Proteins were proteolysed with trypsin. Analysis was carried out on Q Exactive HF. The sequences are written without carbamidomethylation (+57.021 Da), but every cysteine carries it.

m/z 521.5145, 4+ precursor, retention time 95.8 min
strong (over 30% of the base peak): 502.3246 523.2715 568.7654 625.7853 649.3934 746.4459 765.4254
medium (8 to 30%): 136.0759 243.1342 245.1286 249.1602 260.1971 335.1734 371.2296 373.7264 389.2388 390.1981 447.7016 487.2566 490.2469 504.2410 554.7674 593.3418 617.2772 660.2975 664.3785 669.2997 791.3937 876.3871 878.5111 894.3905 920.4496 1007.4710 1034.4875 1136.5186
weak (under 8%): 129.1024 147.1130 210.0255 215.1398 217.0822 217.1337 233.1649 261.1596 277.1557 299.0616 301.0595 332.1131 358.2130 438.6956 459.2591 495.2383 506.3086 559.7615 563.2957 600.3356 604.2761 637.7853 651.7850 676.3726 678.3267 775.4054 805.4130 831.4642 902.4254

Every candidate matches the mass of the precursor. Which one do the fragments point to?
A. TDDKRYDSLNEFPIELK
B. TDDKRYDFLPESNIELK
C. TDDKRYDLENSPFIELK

C. How many b and y ions match? 11 for A, 8 for B and 17 for C.

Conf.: 99%
Annotated peaks: 147.11 -> y1, 260.20 -> y2, 389.24 -> y3, 502.32 -> y4, 649.39 -> y5, 746.45 -> y6, 373.73 -> y6^2, 217.08 -> b2, 332.11 -> b3, 894.39 -> b7, 447.70 -> b7^2, 1007.47 -> b8, 504.24 -> b8^2, 1136.52 -> b9, 568.77 -> b9^2, 625.79 -> b10^2, 669.30 -> b11^2, 129.10 -> y1-18, 371.23 -> y3-18, 876.39 -> b7-18, 438.70 -> b7-18^2, 495.24 -> b8-18^2, 559.76 -> b9-18^2, 617.28 -> b10-17^2, 660.30 -> b11-18^2, 215.14 -> int. LE-28, 217.13 -> int. PF-28, 233.16 -> int. FI-28, 243.13 -> int. LE, 245.13 -> int. PF, 261.16 -> int. FI, 358.21 -> int. PFI, 487.26 -> int. PFIE, 563.30 -> int. DKRY, 600.34 -> int. PFIEL, 136.08 -> immonium Y